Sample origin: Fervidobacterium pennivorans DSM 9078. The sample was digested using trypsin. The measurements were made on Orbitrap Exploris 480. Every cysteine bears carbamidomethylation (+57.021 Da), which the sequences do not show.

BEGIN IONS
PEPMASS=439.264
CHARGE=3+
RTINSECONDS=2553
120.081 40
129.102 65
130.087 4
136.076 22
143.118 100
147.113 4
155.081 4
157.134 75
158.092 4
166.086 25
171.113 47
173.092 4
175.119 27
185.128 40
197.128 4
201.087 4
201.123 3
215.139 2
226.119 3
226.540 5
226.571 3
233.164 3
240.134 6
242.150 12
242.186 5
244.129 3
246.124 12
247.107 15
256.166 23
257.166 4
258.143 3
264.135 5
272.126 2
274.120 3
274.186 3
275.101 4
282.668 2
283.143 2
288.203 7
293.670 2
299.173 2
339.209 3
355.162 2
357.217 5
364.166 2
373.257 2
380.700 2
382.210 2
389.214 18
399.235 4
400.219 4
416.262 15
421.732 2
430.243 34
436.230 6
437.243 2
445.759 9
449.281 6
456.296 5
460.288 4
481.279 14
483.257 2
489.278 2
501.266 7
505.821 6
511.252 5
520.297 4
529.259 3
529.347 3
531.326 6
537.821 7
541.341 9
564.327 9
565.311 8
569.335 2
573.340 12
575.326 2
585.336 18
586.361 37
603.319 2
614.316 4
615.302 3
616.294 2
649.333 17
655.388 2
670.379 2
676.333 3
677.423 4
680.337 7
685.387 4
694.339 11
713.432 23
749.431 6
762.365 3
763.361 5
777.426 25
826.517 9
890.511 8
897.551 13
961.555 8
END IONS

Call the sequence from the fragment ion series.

The neutral mass is 1314.770 Da for the 3+ precursor at m/z 439.264.

Beginning at water plus a proton (19.018), read the y ions from the C-terminus:
y1 175.119: +156.101 = R
y2 274.186: +99.067 = V
y3 373.257: +99.071 = V
y4 520.297: +147.040 = M(+15.99)
y5 649.333: +129.036 = E
y6 777.426: +128.093 = K
y7 890.511: +113.085 = L/I
y8 961.555: +71.044 = A
How far from the last y ion to MH+? 354.22 = residues left unassigned

b ladder, read from the N-terminal end, beginning with a proton (1.007):
b2 171.113: +170.106 = a mass that would fit A + V, or G + L/I
b3 242.150: +71.037 = A

The complement of y 961.555 lies 113.08 from b 242.150: L/I

Putting the steps together: [gap 170.106]ALALKEM[Oxidation]VVR. This is not a full sequence. I and L are not distinguished.

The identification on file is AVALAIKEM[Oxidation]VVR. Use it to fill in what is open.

170.106 = AV (calculated 170.106)
Peptide mass: 1314.769 Da (calculated).

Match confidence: 0.99
Peaks accounted for: 143.118: a2, 158.092: y1-NH3, 171.113: b2, 175.119: y1, 242.150: b3, 256.166: ALA internal, 274.186: y2, 357.217: y6-CH4SO(2+), 373.257: y3, 380.700: y6-NH3(2+), 389.214: y6(2+), 437.243: y7-NH3(2+), 445.759: y7(2+), 449.281: y8-CH4SO(2+), 456.296: y4-CH4SO, 481.279: y8(2+), 505.821: y9-CH4SO(2+), 520.297: y4, 537.821: y9(2+), 541.341: y10-CH4SO(2+), 564.327: y10-H2O(2+), 573.340: y10(2+), 585.336: y5-CH4SO, 649.333: y5, 713.432: y6-CH4SO, 777.426: y6, 826.517: y7-CH4SO, 890.511: y7, 897.551: y8-CH4SO, 961.555: y8